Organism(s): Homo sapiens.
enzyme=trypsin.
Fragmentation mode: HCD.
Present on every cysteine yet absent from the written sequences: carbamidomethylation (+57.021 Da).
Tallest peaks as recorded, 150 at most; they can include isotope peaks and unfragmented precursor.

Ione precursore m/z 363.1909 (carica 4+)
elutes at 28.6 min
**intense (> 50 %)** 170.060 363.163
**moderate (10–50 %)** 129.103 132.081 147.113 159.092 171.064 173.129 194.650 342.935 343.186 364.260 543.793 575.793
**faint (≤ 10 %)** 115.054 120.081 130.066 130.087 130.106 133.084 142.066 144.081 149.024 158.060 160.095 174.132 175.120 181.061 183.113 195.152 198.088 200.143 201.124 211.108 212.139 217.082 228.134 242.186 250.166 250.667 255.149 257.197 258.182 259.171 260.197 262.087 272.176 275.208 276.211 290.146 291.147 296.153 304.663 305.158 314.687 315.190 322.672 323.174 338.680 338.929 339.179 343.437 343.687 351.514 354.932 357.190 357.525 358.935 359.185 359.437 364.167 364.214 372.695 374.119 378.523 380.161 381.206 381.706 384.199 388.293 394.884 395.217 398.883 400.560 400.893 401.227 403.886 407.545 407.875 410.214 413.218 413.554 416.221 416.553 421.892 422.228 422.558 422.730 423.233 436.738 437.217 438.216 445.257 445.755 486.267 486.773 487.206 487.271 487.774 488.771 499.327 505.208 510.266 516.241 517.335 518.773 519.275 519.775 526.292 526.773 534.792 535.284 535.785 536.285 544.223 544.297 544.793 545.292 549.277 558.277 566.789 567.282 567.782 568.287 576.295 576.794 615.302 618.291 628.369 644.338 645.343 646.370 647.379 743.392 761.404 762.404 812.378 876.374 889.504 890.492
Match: WLNM(+15.99)KDEELKK (prob. 0.99)
Modified residues: oxidation on M4
Source protein: Utrophin (UTRN, P46939)
Residues: 2574-2584
Organism: Homo sapiens
Marked peaks: 129.103 (y1-H2O), 130.087 (y1-NH3), 130.106 (y1-H2O iso1), 147.113 (y1), 159.092 (immonium W), 160.095 (immonium W iso1), 194.650 (y3++), 195.152 (y3++ iso1), 250.166 (y4-H2O++), 250.667 (y4-H2O++ iso1), 257.197 (y2-H2O), 258.182 (y2-NH3), 259.171 (y4++), 272.176 (a2), 275.208 (y2), 276.211 (y2 iso1), 314.687 (y5-H2O++), 315.190 (y5-H2O++ iso1), 358.935 (parent-NH3++++), 359.185 (parent-NH3++++ iso1), 359.437 (parent-NH3++++ iso2), 372.695 (y6-NH3++), 374.119 (internal DEE), 381.206 (y6++), 381.706 (y6++ iso1), 384.199 (y9+++), 388.293 (y3), 421.892 (y10+++), 422.228 (y10+++ iso1), 436.738 (y7-NH3++), 445.257 (y7++), 445.755 (y7++ iso1), 486.773 (y8-CH4SO++), 487.206 (internal DEEL), 487.271 (y8-CH4SO++ iso1), 487.774 (y8-CH4SO++ iso2), 499.327 (y4-H2O), 505.208 (internal NM(+15.99)KD), 517.335 (y4), 518.773 (y8++), 519.275 (y8++ iso1), 519.775 (y8++ iso2), 543.793 (y9-CH4SO++), 544.223 (b4-NH3), 544.297 (y9-CH4SO++ iso1), 566.789 (y9-H2O++), 567.282 (y9-NH3++), 567.782 (y9-NH3++ iso1), 568.287 (y9-NH3++ iso2), 575.793 (y9++), 576.295 (y9++ iso1), 576.794 (y9++ iso2), 628.369 (y5-H2O), 743.392 (y6-H2O), 761.404 (y6), 762.404 (y6 iso1), 889.504 (y7)